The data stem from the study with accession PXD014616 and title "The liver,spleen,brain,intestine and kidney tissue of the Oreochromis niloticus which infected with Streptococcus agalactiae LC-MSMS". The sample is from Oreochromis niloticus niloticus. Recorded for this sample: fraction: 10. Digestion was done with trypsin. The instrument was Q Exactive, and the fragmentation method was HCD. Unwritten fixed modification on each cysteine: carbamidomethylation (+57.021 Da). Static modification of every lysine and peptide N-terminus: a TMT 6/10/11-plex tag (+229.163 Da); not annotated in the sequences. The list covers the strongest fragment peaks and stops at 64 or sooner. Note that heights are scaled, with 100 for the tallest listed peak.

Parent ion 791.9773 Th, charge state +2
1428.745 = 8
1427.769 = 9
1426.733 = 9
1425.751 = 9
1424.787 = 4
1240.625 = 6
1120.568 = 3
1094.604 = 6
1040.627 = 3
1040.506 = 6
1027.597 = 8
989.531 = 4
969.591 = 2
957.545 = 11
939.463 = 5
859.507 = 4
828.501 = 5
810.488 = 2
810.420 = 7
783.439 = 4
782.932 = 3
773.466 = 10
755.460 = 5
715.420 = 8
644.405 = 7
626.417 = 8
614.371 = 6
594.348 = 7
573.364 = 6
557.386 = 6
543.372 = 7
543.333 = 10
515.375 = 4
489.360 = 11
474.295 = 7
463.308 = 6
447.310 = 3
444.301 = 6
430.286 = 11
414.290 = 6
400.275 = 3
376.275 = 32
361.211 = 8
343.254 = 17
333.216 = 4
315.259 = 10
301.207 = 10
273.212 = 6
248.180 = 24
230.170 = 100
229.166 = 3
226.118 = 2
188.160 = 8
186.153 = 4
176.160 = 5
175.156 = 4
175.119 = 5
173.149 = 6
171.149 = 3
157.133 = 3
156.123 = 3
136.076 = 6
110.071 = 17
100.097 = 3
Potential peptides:
1. ALEATIEHIK | almost certain, 99%
Modified residues: only the fixed ones
Theoretical neutral mass: 1581.9496 Da
Precursor error: -6.0 ppm
Bonds covered: 9 of 9
Protein match: Talin 1 (TLN1, I3K0F0)
Protein's organism: Oreochromis niloticus
Residues whose order the peaks leave open: none
Assigned peaks: 110.07 = H immonium, 230.17 = tag ion, 273.21 = a1, 301.21 = b1, 376.28 = y1, 414.29 = b2, 489.36 = y2, 543.33 = b3, 614.37 = b4, 626.42 = y3, 715.42 = b5, 755.46 = y4, 810.49 = b6-H2O, 828.50 = b6, 957.55 = b7, 969.59 = y6, 1040.63 = y7, 1094.60 = b8
Further peaks fit a co-eluting peptide: LSLTESEMSK, 2+, precursor 791.94. Ions: 430.29 = b2, 463.31 = y2, 543.37 = b3, 594.35 = y3, 810.42 = y5, 939.46 = y6, 989.53 = b7, 1040.51 = y7, 1120.57 = b8, 1240.63 = y9